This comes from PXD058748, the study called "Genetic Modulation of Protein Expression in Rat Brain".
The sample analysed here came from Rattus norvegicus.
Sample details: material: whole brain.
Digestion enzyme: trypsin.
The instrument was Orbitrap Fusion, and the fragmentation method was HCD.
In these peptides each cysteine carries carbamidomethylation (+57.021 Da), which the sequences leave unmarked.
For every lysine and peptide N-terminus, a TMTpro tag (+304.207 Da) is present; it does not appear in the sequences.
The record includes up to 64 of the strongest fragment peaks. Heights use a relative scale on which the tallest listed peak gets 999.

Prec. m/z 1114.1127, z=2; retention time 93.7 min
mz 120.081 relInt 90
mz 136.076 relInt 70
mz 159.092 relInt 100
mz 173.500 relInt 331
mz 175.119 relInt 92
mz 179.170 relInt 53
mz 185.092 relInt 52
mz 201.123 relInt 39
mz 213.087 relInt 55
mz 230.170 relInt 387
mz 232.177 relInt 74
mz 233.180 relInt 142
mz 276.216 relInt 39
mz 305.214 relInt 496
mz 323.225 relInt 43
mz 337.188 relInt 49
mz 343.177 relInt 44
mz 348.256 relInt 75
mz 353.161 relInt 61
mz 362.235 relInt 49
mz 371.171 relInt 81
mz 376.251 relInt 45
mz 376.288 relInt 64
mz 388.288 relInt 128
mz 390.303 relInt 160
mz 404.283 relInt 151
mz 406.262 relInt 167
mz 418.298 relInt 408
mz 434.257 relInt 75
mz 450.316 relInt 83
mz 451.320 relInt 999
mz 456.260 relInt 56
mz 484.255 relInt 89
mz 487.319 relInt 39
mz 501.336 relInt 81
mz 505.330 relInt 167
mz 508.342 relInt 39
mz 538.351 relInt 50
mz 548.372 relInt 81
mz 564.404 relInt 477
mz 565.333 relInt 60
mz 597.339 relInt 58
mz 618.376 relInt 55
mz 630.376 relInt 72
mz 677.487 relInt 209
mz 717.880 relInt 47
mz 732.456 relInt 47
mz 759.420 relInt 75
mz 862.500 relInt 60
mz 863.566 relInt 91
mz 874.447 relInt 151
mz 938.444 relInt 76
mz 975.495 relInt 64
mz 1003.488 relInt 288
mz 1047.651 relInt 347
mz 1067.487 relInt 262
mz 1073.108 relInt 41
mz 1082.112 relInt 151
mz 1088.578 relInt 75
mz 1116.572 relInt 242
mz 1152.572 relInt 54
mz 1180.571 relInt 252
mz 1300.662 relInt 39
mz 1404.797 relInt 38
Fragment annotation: 451.32: y1 +K | 564.40: y2 +I | 677.49: y3 +I | 863.57: y4 +W | 1047.65: y6 +PS | 1404.80: y9 +DEL | 418.30: b1 +L | 565.33: b2 +M[Oxidation] | 938.44: b5 +EED | 1067.49: b6 +E | 1180.57: b7 +L | 501.34: b2-CH4SO | 630.38: b3-CH4SO | 759.42: b4-CH4SO | 874.45: b5-CH4SO | 1003.49: b6-CH4SO | 1116.57: b7-CH4SO | 1300.66: b9-CH4SO | 390.30: a1 | 1152.57: a7 | 1082.11: precursor-CH4SO²⁺ | 185.09: int PS | 353.16: int PSW-H2O | 371.17: int PSW | 484.26: int LPSW | 597.34: int PSWII | 159.09: imm(W) | 305.21: tag ion
Interpretation: LM[Oxidation]EEDELPSWIIK (secure, 99%)
Elemental formula: C89[13C]14H165N17[15N]4O30S
Monoisotopic mass: 2226.2103 Da
Precursor error: +0.2 ppm
Bond coverage: 10 of 12
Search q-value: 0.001
Order taken from the database: P8-S9